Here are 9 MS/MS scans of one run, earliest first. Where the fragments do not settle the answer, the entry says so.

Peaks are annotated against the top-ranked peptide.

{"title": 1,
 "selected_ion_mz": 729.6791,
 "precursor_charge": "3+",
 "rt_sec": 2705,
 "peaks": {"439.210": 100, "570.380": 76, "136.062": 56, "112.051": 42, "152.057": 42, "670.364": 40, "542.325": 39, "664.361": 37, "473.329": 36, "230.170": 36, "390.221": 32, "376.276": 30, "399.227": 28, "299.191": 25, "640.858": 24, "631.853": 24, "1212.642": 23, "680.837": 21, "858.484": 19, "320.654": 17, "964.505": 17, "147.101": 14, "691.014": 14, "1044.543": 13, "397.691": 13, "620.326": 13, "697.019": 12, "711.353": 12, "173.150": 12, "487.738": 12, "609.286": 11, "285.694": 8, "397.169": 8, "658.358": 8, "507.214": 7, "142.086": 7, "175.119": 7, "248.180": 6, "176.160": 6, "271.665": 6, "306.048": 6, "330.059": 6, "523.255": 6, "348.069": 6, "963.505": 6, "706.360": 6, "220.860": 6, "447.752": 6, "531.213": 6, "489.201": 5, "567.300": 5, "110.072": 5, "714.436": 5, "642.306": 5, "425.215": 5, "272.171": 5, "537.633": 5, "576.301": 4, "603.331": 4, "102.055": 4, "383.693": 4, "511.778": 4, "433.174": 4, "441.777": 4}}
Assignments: [(376.276, "y1"), (473.329, "y2"), (570.380, "y3"), (285.694, "y3(2+)"), (714.436, "y5"), (858.484, "y7"), (1044.543, "y9"), (1212.642, "y11"), (397.169, "b1"), (320.654, "b3(2+)"), (397.691, "b5(2+)"), (542.325, "b3-H3PO4"), (271.665, "b3-H3PO4(2+)"), (439.210, "b6-H3PO4(2+)"), (487.738, "b7-H3PO4(2+)"), (523.255, "b8-H3PO4(2+)"), (697.019, "precursor-H3PO4(3+)"), (102.055, "Imm-E"), (230.170, "whole tag")]
Top hit: [+229.1629]-S[+79.9663]RSPGT[+79.9663]PAGEGSGSPPK[+229.1629]
P(correct): 0.90
Could also be: [+229.1629]-SRS[+79.9663]PGT[+79.9663]PAGEGSGSPPK[+229.1629] [0.05]
Modifications: a TMT 6/10/11-plex tag on the N-terminus, phosphorylation on S1, phosphorylation on T6 and a TMT 6/10/11-plex tag on K17 | Calculated monoisotopic mass: 2186.0176 Da | Order not fixed by the main ion series: R2-S3, P4-G5, P7-A8, G9-E10, G11-S12, G13-S14

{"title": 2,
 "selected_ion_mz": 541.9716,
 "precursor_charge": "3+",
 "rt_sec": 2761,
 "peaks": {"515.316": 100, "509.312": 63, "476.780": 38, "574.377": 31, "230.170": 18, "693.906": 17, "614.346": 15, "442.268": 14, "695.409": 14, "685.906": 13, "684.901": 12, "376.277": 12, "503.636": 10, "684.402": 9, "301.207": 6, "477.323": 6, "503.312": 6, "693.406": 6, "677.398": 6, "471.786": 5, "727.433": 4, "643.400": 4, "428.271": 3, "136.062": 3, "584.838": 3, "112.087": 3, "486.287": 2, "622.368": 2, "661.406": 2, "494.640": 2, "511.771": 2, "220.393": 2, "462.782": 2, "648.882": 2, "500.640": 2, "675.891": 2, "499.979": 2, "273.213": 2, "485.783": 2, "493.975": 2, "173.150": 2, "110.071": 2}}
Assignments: [(376.277, "y1"), (477.323, "y2"), (574.377, "y3"), (301.207, "b1"), (486.287, "b3"), (614.346, "b4"), (727.433, "b5"), (442.268, "b6(2+)"), (643.400, "y4-H3PO4"), (476.780, "b7-H3PO4(2+)"), (273.213, "a1"), (509.312, "precursor-H3PO4(3+)"), (112.087, "Imm-R-NH3"), (230.170, "whole tag")]
Top hit: [+229.1629]-AQGQIRS[+79.9663]PTK[+229.1629]
P(correct): 0.99
Could also be: none
Modifications: a TMT 6/10/11-plex tag on the N-terminus, phosphorylation on S7 and a TMT 6/10/11-plex tag on K10 | Calculated monoisotopic mass: 1622.8911 Da | Order not fixed by the main ion series: Q2-G3

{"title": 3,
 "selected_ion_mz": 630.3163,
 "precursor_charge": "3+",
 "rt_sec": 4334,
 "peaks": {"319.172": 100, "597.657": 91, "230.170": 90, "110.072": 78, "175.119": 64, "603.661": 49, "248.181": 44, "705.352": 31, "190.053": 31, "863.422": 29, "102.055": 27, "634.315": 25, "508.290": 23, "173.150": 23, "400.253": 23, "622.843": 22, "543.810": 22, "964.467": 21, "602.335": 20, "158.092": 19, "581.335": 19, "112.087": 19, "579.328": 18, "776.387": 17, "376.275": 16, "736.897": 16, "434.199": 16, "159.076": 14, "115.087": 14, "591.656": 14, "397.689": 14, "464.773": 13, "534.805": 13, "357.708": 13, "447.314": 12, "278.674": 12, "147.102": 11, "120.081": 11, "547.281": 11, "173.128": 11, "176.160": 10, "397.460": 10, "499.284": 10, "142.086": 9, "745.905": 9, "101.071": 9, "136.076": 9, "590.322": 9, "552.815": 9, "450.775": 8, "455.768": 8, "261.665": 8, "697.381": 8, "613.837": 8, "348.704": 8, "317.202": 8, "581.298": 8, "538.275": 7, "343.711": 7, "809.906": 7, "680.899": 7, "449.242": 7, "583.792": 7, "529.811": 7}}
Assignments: [(175.119, "y1"), (319.172, "y3"), (434.199, "y4"), (547.281, "y5"), (634.315, "y6"), (705.352, "y7"), (776.387, "y8"), (863.422, "y9"), (964.467, "y10"), (317.202, "b1"), (158.092, "y1-NH3"), (278.674, "b3-H3PO4(2+)"), (357.708, "b5-H3PO4(2+)"), (397.689, "b5-H2O(2+)"), (464.773, "b7-H3PO4(2+)"), (508.290, "b8-H3PO4(2+)"), (543.810, "b9-H3PO4(2+)"), (583.792, "b9-H2O(2+)"), (579.328, "b10-H3PO4(2+)"), (622.843, "b11-H3PO4(2+)"), (736.897, "b13-H3PO4(2+)"), (597.657, "precursor-H3PO4(3+)"), (159.076, "int. AS"), (112.087, "Imm-R-NH3"), (230.170, "whole tag")]
Top hit: [+229.1629]-SRT[+79.9663]ASLTSAASIDGSR
P(correct): 0.65
Could also be: [+229.1629]-SRTAS[+79.9663]LTSAASIDGSR [0.20]; [+229.1629]-S[+79.9663]RTASLTSAASIDGSR [0.10]

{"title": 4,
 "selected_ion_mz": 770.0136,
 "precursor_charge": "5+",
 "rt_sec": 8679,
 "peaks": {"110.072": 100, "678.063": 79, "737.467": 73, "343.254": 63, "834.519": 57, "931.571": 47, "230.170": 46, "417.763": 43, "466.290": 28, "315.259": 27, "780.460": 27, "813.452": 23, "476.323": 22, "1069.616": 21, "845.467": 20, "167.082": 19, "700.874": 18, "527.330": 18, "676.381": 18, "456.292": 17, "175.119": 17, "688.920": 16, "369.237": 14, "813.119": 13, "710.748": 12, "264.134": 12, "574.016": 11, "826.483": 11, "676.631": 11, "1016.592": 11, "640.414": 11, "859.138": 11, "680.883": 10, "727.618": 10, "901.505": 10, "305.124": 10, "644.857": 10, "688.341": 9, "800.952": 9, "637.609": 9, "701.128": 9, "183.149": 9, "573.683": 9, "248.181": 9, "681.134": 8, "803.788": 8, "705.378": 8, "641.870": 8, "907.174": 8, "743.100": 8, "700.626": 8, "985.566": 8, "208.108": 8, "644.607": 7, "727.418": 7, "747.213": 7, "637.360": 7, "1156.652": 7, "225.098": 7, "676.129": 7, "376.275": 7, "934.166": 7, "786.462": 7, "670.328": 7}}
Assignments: [(175.119, "y1"), (456.292, "y4"), (527.330, "y5"), (640.414, "y6"), (737.467, "y7"), (369.237, "y7(2+)"), (834.519, "y8"), (417.763, "y8(2+)"), (931.571, "y9"), (466.290, "y9(2+)"), (343.254, "b1"), (476.323, "b5(2+)"), (688.920, "b10(2+)"), (573.683, "b13(3+)"), (813.119, "b19(3+)"), (1016.592, "b16-H3PO4(2+)"), (315.259, "a1"), (225.098, "int. HS"), (110.072, "Imm-H"), (230.170, "whole tag"), (574.016, "b13(3+) isotope"), (813.452, "b19(3+) isotope")]
Top hit: [+229.1629]-LPPGK[+229.1629]PGVGDVSRPFS[+79.9663]PPIHSSS[+79.9663]PPPIAPLAR
P(correct): 0.40
Could also be: [+229.1629]-LPPGK[+229.1629]PGVGDVS[+79.9663]RPFSPPIHSSS[+79.9663]PPPIAPLAR [0.10]; [+229.1629]-LPPGK[+229.1629]PGVGDVSRPFS[+79.9663]PPIHS[+79.9663]SSPPPIAPLAR [0.10]; [+229.1629]-LPPGK[+229.1629]PGVGDVSRPFS[+79.9663]PPIHSS[+79.9663]SPPPIAPLAR [0.10]; something unlisted [0.30]

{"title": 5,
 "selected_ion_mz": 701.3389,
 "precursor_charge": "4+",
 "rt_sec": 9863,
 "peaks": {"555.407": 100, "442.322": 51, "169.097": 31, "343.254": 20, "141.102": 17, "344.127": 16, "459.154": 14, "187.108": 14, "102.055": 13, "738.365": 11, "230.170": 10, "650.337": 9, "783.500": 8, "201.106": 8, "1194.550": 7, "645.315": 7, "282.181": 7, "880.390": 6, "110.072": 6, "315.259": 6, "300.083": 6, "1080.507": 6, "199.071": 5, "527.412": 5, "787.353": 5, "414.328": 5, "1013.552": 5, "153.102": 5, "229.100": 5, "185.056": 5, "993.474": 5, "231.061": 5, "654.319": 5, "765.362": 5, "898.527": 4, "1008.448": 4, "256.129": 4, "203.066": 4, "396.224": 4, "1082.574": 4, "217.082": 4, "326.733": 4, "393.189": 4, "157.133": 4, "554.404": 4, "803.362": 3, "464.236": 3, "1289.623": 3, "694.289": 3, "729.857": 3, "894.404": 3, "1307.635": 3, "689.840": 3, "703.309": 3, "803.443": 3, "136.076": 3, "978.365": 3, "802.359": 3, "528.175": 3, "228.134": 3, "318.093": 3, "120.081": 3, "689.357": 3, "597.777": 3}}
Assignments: [(187.108, "y2"), (978.365, "y8"), (703.309, "y12(2+)"), (787.353, "y14(2+)"), (343.254, "b1"), (442.322, "b2"), (555.407, "b3"), (783.500, "b5"), (898.527, "b6"), (1013.552, "b7"), (169.097, "y2-H2O"), (256.129, "y3-H3PO4"), (393.189, "y4-H3PO4"), (650.337, "y6-H3PO4"), (765.362, "y7-H3PO4"), (880.390, "y8-H3PO4"), (993.474, "y9-H3PO4"), (1080.507, "y10-H3PO4"), (1194.550, "y11-H3PO4"), (597.777, "y11-H3PO4(2+)"), (1307.635, "y12-H3PO4"), (654.319, "y12-H3PO4(2+)"), (689.840, "y13-H3PO4(2+)"), (738.365, "y14-H3PO4(2+)"), (1082.574, "b8-H2O"), (315.259, "a1"), (414.328, "a2"), (527.412, "a3"), (185.056, "int. DS-H2O"), (199.071, "int. SE-H2O"), (201.106, "int. PM-CO"), (203.066, "int. DS"), (217.082, "int. SE"), (228.134, "int. LN"), (229.100, "int. PM"), (231.061, "int. DD"), (282.181, "int. PAL"), (300.083, "int. DDS-H2O"), (318.093, "int. DDS"), (344.127, "int. PMD"), (396.224, "int. PALN"), (459.154, "int. PMDD"), (102.055, "Imm-E"), (110.072, "Imm-H"), (230.170, "whole tag")]
Top hit: [+229.1629]-LVLPMDDSEPALNSLDDTRHS[+79.9663]PA
P(correct): 0.95
Could also be: none
Modifications: a TMT 6/10/11-plex tag on the N-terminus and phosphorylation on S21 | Calculated monoisotopic mass: 2801.3146 Da | Order not fixed by the main ion series: P4-M5, S8-E9, P10-A11, L12-L15, D16-S21, P22-A23

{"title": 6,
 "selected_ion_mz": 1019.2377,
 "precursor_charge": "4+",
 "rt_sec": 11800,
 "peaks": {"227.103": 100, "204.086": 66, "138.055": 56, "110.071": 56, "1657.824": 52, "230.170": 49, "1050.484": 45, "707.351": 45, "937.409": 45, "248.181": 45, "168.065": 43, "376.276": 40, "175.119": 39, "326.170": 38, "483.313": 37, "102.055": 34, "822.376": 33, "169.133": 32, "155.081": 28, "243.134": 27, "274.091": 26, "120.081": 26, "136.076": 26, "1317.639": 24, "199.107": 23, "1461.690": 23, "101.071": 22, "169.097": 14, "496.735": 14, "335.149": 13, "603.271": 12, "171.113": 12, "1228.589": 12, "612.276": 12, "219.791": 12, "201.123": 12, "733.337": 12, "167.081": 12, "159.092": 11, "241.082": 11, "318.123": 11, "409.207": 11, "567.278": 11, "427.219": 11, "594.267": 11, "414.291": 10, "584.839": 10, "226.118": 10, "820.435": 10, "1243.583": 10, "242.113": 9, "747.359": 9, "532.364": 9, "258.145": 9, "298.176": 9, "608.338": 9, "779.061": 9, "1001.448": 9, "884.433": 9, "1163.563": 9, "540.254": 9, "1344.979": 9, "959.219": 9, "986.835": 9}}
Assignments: [(175.119, "y1"), (335.149, "y2"), (707.351, "y6"), (822.376, "y7"), (937.409, "y8"), (1050.484, "y9"), (1163.563, "y10"), (1317.639, "y12"), (1461.690, "y14"), (1657.824, "y16"), (414.291, "b2"), (318.123, "y2-NH3"), (483.313, "b3-H3PO4"), (747.359, "b5-H3PO4"), (242.113, "int. SGP"), (258.145, "int. SGL"), (326.170, "int. PEV"), (427.219, "int. PEVT"), (102.055, "Imm-E"), (230.170, "whole tag")]
Top hit: [+229.1629]-LAS[+79.9663]PS[+79.9663]GSTSSGLEVVAPEVTSAPVSGPGILDDSATIC[+57.0215]R
P(correct): 0.55
Could also be: [+229.1629]-LAS[+79.9663]PSGS[+79.9663]TSSGLEVVAPEVTSAPVSGPGILDDSATIC[+57.0215]R [0.25]; [+229.1629]-LAS[+79.9663]PSGST[+79.9663]SSGLEVVAPEVTSAPVSGPGILDDSATIC[+57.0215]R [0.10]; something unlisted [0.10]

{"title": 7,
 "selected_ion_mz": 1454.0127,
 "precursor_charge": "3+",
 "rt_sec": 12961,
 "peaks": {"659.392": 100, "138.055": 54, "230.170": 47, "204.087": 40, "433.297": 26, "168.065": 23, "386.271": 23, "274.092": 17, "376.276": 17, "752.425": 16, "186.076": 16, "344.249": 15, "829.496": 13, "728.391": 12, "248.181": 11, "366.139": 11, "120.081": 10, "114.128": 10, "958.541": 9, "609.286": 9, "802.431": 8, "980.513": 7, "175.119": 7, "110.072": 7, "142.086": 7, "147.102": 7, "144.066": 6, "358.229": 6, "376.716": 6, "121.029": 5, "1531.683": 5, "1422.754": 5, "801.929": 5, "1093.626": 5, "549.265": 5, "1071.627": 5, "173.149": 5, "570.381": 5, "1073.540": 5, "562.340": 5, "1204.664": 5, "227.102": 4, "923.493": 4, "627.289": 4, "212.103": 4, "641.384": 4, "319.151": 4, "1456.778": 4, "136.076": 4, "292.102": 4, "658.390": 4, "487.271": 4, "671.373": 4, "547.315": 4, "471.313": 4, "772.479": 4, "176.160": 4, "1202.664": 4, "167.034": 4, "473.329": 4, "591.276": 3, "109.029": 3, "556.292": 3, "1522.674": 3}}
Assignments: [(376.276, "y1"), (433.297, "y2"), (562.340, "y3"), (659.392, "y4"), (772.479, "y5"), (829.496, "y6"), (958.541, "y7"), (1071.627, "y8"), (1202.664, "y9"), (386.271, "b1"), (752.425, "b5"), (376.716, "b5(2+)"), (1093.626, "b8"), (547.315, "b8(2+)"), (671.373, "b10(2+)"), (728.391, "b11(2+)"), (801.929, "b12(2+)"), (641.384, "y4-H2O"), (120.081, "Imm-F"), (230.170, "whole tag"), (802.431, "b12(2+) isotope")]
Top hit: [+229.1629]-RPPGDVLETFNFLENADDS[+79.9663]DEEENDMIEGIPEGK[+229.1629]
P(correct): 0.90
Could also be: none
Modifications: a TMT 6/10/11-plex tag on the N-terminus, phosphorylation on S19 and a TMT 6/10/11-plex tag on K34 | Calculated monoisotopic mass: 4358.9820 Da | Order not fixed by the main ion series: P2-D5, V6-E8, T9-F10, L13-D25

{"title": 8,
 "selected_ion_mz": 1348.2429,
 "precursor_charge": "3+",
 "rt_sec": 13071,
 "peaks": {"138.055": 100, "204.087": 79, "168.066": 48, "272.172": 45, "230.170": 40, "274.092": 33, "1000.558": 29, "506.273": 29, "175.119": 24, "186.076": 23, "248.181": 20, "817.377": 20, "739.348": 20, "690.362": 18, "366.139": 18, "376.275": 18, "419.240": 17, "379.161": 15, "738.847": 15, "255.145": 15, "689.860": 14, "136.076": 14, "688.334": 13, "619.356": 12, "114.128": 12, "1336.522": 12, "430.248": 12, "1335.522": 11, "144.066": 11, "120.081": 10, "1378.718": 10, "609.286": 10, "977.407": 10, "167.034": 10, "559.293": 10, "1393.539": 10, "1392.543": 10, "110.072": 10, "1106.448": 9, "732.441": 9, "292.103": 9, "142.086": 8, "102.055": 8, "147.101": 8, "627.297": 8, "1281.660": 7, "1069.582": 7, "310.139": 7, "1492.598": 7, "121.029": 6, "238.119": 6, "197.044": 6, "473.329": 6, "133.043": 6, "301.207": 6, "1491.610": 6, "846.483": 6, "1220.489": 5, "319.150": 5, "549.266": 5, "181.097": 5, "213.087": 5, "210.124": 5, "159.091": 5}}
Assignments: [(175.119, "y1"), (272.172, "y2"), (419.240, "y3"), (210.124, "y3(2+)"), (506.273, "y4"), (619.356, "y5"), (732.441, "y6"), (846.483, "y7"), (1000.558, "y9"), (738.847, "y13(2+)"), (301.207, "b1"), (430.248, "b2"), (559.293, "b3"), (688.334, "b4"), (817.377, "b5"), (977.407, "b6"), (1106.448, "b7"), (1220.489, "b8"), (1335.522, "b9"), (1392.543, "b10"), (1491.610, "b11"), (255.145, "y2-NH3"), (1069.582, "y10-H3PO4"), (1281.660, "y12-H3PO4"), (1378.718, "y13-H3PO4"), (689.860, "y13-H3PO4(2+)"), (310.139, "int. PPD"), (102.055, "Imm-E"), (120.081, "Imm-F"), (133.043, "Imm-C(cam)"), (136.076, "Imm-Y"), (230.170, "whole tag"), (690.362, "y13-H3PO4(2+) isotope"), (739.348, "y13(2+) isotope"), (1336.522, "b9 isotope"), (1393.539, "b10 isotope")]
Top hit: [+229.1629]-AEEEEC[+57.0215]ENDGVGGSLLC[+57.0215]SYGT[+79.9663]PPDS[+79.9663]PGNLLSFPR
P(correct): 0.60
Could also be: [+229.1629]-AEEEEC[+57.0215]ENDGVGGSLLC[+57.0215]S[+79.9663]YGTPPDS[+79.9663]PGNLLSFPR [0.15]; [+229.1629]-AEEEEC[+57.0215]ENDGVGGS[+79.9663]LLC[+57.0215]SYGTPPDS[+79.9663]PGNLLSFPR [0.15]; [+229.1629]-AEEEEC[+57.0215]ENDGVGGSLLC[+57.0215]SY[+79.9663]GTPPDS[+79.9663]PGNLLSFPR [0.10]

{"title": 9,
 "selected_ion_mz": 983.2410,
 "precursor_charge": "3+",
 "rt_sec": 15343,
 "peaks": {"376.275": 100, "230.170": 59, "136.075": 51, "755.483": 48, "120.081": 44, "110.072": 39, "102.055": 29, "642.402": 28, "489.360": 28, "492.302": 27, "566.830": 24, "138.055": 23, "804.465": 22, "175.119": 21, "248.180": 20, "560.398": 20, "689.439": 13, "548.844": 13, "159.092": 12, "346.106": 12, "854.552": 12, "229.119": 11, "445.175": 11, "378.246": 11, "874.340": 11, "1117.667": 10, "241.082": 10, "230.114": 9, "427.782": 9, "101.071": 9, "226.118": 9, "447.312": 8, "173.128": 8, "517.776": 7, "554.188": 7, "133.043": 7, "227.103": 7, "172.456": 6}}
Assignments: [(376.275, "y1"), (489.360, "y2"), (560.398, "y3"), (689.439, "y4"), (804.465, "y5"), (1117.667, "y8"), (642.402, "b4"), (755.483, "b5"), (854.552, "b6"), (229.119, "int. VE"), (230.114, "int. QT"), (101.071, "Imm-Q"), (102.055, "Imm-E"), (120.081, "Imm-F"), (230.170, "whole tag")]
Top hit: [+229.1629]-AVELLVELASLQTSFVTLDEAIK[+229.1629]
P(correct): 0.90
Could also be: none
Modifications: a TMT 6/10/11-plex tag on the N-terminus and a TMT 6/10/11-plex tag on K23 | Calculated monoisotopic mass: 2946.6935 Da | Order not fixed by the main ion series: A1-L4, E7-F15, V16-L18

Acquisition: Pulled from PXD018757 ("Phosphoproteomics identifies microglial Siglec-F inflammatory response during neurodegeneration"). Taxon: Mus musculus. The sample: method: TMT labelled, phosphopeptide enrichment, LC-MS/MS. Digest: trypsin. Precursors were fragmented using HCD.